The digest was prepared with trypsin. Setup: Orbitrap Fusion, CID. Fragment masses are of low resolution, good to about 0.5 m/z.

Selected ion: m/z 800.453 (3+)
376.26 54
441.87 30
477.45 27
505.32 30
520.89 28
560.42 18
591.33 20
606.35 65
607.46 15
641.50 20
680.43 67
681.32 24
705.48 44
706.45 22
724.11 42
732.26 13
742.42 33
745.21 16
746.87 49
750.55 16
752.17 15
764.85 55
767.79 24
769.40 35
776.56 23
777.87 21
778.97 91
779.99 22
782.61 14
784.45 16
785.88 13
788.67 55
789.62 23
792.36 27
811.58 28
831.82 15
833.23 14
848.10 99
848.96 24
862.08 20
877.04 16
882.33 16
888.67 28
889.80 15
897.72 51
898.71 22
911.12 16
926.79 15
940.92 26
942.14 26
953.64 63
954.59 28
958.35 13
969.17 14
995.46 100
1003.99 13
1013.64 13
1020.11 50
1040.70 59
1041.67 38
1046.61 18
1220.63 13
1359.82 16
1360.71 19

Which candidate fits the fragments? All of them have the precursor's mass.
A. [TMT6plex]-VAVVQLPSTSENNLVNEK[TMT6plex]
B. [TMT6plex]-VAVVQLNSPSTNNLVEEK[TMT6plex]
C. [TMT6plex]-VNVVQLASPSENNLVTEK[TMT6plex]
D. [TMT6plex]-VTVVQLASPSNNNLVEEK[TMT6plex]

Candidate C: [TMT6plex]-VNVVQLASPSENNLVTEK[TMT6plex]. The counts of b and y ions that match are 4 for A, 7 for B, 13 for C and 3 for D.

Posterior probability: 99%
Labelled peaks: 376.26 y1 | 505.32 y2 | 560.42 b9-H2O^2+ | 606.35 y3 | 607.46 y3 isotope | 641.50 b4 | 680.43 y10^2+ | 705.48 y4 | 706.45 y4 isotope | 724.11 y11^2+ | 750.55 y12-H2O^2+ | 769.40 b5 | 782.61 b13-H2O^2+ | 848.10 b14^2+ | 888.67 b15-H2O^2+ | 897.72 b15^2+ | 953.64 b7 | 954.59 b7 isotope | 1040.70 b8 | 1041.67 b8 isotope | 1046.61 y7 | 1359.82 y10